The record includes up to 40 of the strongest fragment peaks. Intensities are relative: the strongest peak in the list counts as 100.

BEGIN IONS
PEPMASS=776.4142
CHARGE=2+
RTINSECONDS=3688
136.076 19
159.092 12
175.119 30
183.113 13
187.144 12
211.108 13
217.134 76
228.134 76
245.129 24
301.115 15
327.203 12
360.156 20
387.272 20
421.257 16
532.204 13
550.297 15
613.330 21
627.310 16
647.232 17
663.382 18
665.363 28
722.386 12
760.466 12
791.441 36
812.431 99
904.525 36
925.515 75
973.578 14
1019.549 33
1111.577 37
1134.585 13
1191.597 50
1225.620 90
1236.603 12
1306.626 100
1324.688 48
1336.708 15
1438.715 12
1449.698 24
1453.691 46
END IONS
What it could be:
1. INVNE[Carbamidomethyl]IFYDLVR (probable, 90%)
Molecular formula: C71H110N18O21
Matched intensity: 47%
Cleavages seen: 8 of 11
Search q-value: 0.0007
Observed mass: 1550.814 Da
Order taken from the database: I1-N2, Y8-D9, L10-V11
Peak assignments: 175.119 is y(1) | 387.272 is y(3) | 665.363 is y(5) | 812.431 is y(6) | 925.515 is y(7) | 1111.577 is y(8) | 1225.620 is y(9) | 1324.688 is y(10) | 228.134 is b(2) | 327.203 is b(3) | 627.310 is b(5) | 211.108 is b(2)-17 | 722.386 is b(6)-18 | 301.115 is internal NE[Carbamidomethyl] | 136.076 is Y immonium

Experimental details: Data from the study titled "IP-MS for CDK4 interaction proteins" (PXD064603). Sample from Homo sapiens. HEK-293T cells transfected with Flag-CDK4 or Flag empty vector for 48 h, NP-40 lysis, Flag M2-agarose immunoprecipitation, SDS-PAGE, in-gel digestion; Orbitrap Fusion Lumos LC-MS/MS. Experimental condition: strain: HEK-293T; material: cells; genotype: Flag-CDK4 overexpression; treatment: anti-Flag immunoprecipitation; time: 48 h after transfection; extract: Flag M2-agarose pull-down, SDS-PAGE. Enzymatic digestion was performed using trypsin. The peptide ions were fragmented by HCD; the mass spectrometer was Orbitrap Fusion Lumos.